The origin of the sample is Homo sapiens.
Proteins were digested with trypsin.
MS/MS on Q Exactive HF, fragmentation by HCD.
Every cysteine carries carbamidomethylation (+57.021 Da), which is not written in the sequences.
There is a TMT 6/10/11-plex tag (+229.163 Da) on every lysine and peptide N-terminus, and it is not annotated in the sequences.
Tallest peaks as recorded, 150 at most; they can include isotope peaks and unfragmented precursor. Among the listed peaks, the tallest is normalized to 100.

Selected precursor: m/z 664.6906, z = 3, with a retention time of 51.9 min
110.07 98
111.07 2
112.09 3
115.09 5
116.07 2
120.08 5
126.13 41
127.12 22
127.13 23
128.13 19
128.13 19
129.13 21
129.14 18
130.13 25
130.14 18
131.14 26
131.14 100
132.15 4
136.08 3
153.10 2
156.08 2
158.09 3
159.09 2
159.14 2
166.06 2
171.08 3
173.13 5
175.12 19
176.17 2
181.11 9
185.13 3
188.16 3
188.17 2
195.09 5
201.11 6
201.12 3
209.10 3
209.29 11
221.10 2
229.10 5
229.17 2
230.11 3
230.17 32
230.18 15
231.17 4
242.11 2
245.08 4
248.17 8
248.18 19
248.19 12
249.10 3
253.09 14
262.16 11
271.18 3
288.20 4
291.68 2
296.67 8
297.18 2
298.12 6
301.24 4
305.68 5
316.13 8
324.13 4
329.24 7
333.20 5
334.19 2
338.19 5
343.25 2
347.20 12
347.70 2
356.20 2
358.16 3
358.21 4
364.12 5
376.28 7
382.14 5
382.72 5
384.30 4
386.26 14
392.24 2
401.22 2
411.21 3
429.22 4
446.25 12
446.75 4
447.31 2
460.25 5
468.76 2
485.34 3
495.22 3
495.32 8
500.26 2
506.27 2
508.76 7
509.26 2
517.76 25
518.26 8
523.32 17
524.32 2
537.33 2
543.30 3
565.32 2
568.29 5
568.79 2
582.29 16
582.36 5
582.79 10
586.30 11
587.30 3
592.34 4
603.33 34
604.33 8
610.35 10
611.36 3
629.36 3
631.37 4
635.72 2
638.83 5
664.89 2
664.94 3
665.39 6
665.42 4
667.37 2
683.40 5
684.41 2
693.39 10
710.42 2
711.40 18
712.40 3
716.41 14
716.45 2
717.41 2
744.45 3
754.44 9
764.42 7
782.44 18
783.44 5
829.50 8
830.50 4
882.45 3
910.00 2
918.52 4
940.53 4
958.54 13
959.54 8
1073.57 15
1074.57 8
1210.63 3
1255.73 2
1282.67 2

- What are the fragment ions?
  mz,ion
175.12,y1
288.20,y2
506.27,y4
603.33,y5
716.41,y6
829.50,y7
958.54,y8
1073.57,y9
1210.63,y10
329.24,b1
386.26,b2
523.32,b3
262.16,b3 2+
610.35,b4
305.68,b4 2+
711.40,b5
356.20,b5 2+
782.44,b6
460.25,b7 2+
517.76,b8 2+
582.29,b9 2+
638.83,b10 2+
158.09,y1-NH3
271.18,y2-NH3
358.21,y3-NH3
586.30,y5-NH3
940.53,y8-H2O
592.34,b4-H2O
296.67,b4-H2O 2+
693.39,b5-H2O
347.20,b5-H2O 2+
764.42,b6-H2O
382.72,b6-H2O 2+
508.76,b8-H2O 2+
301.24,a1
495.32,a3
582.36,a4
683.40,a5
754.44,a6
173.13,int(SI-CO)
181.11,int(AH-CO)
195.09,int(GH)
201.11,int(PM-CO)
201.12,int(SI)
209.10,int(AH)
229.10,int(PM)
245.08,int(DE)
253.09,int(HD)
298.12,int(PMS-H2O)
316.13,int(PMS)
324.13,int(AHD)
358.16,int(DEI)
364.12,int(HDE-H2O)
382.14,int(HDE)
429.22,int(IPMS)
495.22,int(HDEI)
110.07,imm H
112.09,imm R-NH3
230.17,intact tag
126.13,reporter ion
127.12,reporter ion
127.13,reporter ion
128.13,reporter ion
128.13,reporter ion
129.13,reporter ion
129.14,reporter ion
130.13,reporter ion
130.14,reporter ion
131.14,reporter ion
131.14,reporter ion
111.07,imm H isotope
132.15,reporter ion isotope
231.17,intact tag isotope
297.18,b4-H2O 2+ isotope
347.70,b5-H2O 2+ isotope
509.26,b8-H2O 2+ isotope
518.26,b8 2+ isotope
524.32,b3 isotope
582.79,b9 2+ isotope
587.30,y5-NH3 isotope
604.33,y5 isotope
611.36,b4 isotope
684.41,a5 isotope
712.40,b5 isotope
717.41,y6 isotope
783.44,b6 isotope
830.50,y7 isotope
959.54,y8 isotope
1074.57,y9 isotope

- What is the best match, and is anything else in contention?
  VGHSTAHDEIIPMSIR (99%)

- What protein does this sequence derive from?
  Malectin (MLEC, Q14165), residues 159 to 174.